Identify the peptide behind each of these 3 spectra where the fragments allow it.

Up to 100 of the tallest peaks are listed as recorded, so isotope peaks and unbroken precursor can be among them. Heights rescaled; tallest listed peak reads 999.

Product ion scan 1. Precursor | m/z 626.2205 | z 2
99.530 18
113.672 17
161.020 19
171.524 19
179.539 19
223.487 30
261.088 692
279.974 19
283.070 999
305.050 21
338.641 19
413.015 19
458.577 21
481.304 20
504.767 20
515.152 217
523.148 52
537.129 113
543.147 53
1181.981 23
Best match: unassigned

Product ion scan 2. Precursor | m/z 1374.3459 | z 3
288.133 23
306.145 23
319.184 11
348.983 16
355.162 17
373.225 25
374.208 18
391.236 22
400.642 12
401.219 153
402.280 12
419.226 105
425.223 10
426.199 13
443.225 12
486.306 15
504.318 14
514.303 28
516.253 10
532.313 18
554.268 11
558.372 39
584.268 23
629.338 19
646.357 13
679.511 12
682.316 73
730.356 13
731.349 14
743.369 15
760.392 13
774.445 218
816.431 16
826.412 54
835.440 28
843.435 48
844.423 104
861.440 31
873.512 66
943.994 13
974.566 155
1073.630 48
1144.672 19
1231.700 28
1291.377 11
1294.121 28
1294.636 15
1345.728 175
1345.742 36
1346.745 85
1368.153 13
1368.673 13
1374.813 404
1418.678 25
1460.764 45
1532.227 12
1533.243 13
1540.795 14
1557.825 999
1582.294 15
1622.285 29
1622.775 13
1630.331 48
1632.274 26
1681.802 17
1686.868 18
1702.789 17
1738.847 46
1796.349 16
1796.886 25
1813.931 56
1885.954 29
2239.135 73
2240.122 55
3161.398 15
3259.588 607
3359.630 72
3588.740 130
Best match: unidentified

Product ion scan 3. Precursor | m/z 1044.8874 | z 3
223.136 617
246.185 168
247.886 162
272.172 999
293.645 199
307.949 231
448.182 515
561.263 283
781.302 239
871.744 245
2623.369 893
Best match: LAPDLPSQGLSAEEMLRYLLQYLRNNK
Posterior probability: 0.60
Other candidates: something else (0.40)
Ion assignments:
y22 2623.37

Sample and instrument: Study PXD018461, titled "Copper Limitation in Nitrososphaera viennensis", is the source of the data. The material is from Nitrososphaera viennensis EN76. Proteins were subjected to digestion with trypsin. Run on Q Exactive Plus. Fragment peaks have been charge-reduced to 1+ wherever their charge could be determined.